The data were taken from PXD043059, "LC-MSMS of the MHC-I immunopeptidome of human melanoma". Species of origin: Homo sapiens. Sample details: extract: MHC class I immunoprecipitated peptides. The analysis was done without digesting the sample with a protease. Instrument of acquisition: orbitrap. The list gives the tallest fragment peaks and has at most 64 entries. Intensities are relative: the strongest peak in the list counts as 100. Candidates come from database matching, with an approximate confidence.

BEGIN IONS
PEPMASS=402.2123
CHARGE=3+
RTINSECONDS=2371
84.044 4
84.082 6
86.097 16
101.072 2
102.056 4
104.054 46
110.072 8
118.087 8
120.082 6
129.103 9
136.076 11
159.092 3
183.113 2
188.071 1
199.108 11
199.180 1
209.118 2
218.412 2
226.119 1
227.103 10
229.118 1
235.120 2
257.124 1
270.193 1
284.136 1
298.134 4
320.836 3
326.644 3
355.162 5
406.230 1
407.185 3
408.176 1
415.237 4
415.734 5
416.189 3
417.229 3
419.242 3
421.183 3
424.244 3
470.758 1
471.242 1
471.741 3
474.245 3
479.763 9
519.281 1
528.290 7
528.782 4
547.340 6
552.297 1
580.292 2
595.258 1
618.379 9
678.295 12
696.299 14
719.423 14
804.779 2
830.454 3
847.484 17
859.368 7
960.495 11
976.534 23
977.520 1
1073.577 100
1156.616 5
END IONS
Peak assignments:
- y9+, 1073.58
- imm. M, 104.05
- y8+, 976.53
- y7+, 847.48
- imm. L/I, 86.10
- y6+, 719.42
- internal PE-CO, 199.11
- internal PE, 227.10
- y8-H2O++, 479.76
- y5+, 618.38
- y9-H2O++, 528.29
- y4+, 547.34
- imm. K-NH3, 84.08
- y7-NH3++, 415.73
- internal PEQ, 355.16
- y7-H2O++, 415.24
- y9-NH3++, 528.78
- imm. E-H2O, 84.04
- imm. E, 102.06
- y3+, 419.24
- y7-NH3+, 830.45
- b8++, 471.74
- y7++, 424.24
- imm. Q, 101.07
Proposed sequence: MPEQTAKRML (prob. 99%)
Modifications: none | Theoretical neutral mass: 1203.6104 Da | Matched intensity: 68% | Bonds covered: 8 of 9 | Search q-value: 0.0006 | From protein: Intraflagellar transport protein 81 homolog (IFT81, Q8WYA0) | Residues: 57-66 | Taxon: Homo sapiens | Observed mass: 1203.615 Da | Stretches of unproven order: M9-L10